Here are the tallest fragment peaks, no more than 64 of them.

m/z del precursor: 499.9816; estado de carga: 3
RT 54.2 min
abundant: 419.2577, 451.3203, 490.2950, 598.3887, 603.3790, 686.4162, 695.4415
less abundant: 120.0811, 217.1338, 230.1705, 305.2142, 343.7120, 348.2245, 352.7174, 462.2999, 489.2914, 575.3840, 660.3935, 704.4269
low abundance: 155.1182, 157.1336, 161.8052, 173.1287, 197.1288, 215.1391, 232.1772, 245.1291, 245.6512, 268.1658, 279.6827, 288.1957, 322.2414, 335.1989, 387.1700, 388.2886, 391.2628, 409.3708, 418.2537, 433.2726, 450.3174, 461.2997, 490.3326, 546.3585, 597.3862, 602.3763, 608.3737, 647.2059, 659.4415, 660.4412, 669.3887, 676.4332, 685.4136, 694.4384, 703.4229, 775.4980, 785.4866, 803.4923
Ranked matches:
1) [+304.2071]-NAITVPFK[+304.2071] - 99%
Calculated monoisotopic mass: 1496.9212 Da
Error: +1.2 ppm
Share of listed intensity explained: 84%
Backbone bonds with an ion: 7 of 7
Protein match: Transcriptional regulator protein Pur-beta (PURB, Q96QR8)
Protein positions: 256-263
Protein's organism: Homo sapiens
Neutral mass: 1496.923 Da
Ions assigned: 120.0811: imm. F, 197.1288: int(VP), 215.1391: int(IT), 217.1338: int(PF-CO), 245.1291: int(PF), 305.2142: whole tag, 348.2245: y3 2+, 391.2628: a1, 419.2577: b1, 451.3203: y1, 462.2999: a2, 490.2950: b2, 575.3840: a3, 598.3887: y2, 603.3790: b3, 676.4332: a4, 686.4162: b4-H2O, 695.4415: y3, 704.4269: b4, 775.4980: a5, 785.4866: b5-H2O, 803.4923: b5

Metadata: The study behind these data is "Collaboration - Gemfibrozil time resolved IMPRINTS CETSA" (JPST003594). Biological source: Homo sapiens. Sample conditions: strain: PC3; fraction: 18. The protein sample was treated with trypsin for digestion. Acquisition: HCD on Q Exactive.